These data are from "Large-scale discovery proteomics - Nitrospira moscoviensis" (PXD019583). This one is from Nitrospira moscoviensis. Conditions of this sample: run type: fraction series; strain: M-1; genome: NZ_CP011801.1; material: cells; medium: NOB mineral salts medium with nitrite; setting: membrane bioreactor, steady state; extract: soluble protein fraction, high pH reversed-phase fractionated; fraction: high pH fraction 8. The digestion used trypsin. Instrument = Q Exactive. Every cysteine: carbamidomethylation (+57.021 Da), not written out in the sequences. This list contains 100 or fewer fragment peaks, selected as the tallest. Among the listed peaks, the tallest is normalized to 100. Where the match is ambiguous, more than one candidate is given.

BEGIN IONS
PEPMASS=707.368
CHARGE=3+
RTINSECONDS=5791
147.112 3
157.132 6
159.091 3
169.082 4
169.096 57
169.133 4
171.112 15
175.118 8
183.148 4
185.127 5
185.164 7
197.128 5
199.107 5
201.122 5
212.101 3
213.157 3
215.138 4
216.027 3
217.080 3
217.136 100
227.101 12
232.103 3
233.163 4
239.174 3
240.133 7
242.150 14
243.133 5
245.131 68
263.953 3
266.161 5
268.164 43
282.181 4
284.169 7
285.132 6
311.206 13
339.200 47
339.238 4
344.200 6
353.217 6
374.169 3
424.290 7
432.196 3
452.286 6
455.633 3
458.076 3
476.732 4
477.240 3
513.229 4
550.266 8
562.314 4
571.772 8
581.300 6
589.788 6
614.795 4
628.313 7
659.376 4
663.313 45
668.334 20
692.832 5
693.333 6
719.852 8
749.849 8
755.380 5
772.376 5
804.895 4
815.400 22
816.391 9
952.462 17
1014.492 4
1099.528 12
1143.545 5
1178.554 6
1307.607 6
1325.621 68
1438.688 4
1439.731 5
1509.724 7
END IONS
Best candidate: MLVPAVALPEFHFSSATRF
Confidence: 99%
Alternatives: none
Elemental formula: C100H150N24O25S
Intensity explained: 77%
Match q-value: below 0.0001
From protein: Putative Peptidase U62, TldE-like (NITMOv2_4830, A0A0K2GJR6)
Taxon: Nitrospira moscoviensis
Observed mass: 2119.082 Da
Order not fixed by the main ion series: M1-L2, P4-A5, S15-F19
Assigned peaks: int. AL-CO at 157.132, int. PA at 169.096, int. VP-CO at 169.133, int. AV at 171.112, int. AL at 185.127, int. LV-CO at 185.164, int. VP at 197.128, int. PE-CO at 199.107, int. LV at 213.157, a2+ at 217.136, int. PE at 227.101, int. AVA at 242.150, b2+ at 245.131, int. VPA at 268.164, int. ALP at 282.181, int. FH at 285.132, int. PAVA at 339.200, b3+ at 344.200, int. PEF at 374.169, int. PAVAL at 452.286, y8++ at 476.732, y4-NH3+ at 477.240, y9++ at 550.266, y5+ at 581.300, y10++ at 614.795, y11++ at 663.313, y6+ at 668.334, y12++ at 719.852, y13++ at 755.380, y14++ at 804.895, y7+ at 815.400, y8+ at 952.462, y9+ at 1099.528, y11-H2O+ at 1307.607, y11+ at 1325.621, y12+ at 1438.688, y13+ at 1509.724